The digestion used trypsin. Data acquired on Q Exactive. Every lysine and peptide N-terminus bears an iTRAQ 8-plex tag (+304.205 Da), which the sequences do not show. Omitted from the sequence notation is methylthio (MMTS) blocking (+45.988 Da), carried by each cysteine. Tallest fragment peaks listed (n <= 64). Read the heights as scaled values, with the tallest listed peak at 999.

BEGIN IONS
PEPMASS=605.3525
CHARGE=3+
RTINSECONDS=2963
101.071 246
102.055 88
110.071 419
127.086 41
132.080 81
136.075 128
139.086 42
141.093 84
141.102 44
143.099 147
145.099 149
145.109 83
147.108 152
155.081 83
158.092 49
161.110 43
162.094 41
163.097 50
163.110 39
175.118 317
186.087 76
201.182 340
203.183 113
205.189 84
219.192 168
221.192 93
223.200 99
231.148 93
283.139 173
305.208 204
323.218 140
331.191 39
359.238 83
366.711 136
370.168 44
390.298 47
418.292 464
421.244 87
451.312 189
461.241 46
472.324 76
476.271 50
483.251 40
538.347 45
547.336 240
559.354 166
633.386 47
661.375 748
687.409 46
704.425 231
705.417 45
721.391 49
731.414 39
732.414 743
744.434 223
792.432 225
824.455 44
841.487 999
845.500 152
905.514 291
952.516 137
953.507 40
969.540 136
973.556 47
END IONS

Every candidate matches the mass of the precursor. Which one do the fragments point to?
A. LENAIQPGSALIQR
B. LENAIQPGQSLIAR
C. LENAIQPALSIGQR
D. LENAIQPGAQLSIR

B = LENAIQPGQSLIAR. Totals of matched b and y ions: 12 for A, 15 for B, 11 for C and 12 for D.

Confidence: 99%
Interpreted peaks: imm(Q) = 101.071 | imm(E) = 102.055 | internal PG-CO = 127.086 | internal PG = 155.081 | y1-NH3 = 158.092 | y1 = 175.118 | internal NA = 186.087 | internal QPG = 283.139 | tag ion = 305.208 | y3 = 359.238 | internal PGQS = 370.168 | a1 = 390.298 | b1 = 418.292 | y8^2 = 421.244 | y4 = 472.324 | y9-H2O^2 = 476.271 | internal PGQSL = 483.251 | b2 = 547.336 | y5 = 559.354 | a3 = 633.386 | b3 = 661.375 | y6 = 687.409 | a4 = 704.425 | b4 = 732.414 | y7 = 744.434 | y8-NH3 = 824.455 | y8 = 841.487 | b5 = 845.500 | y9-NH3 = 952.516 | y9 = 969.540 | b6 = 973.556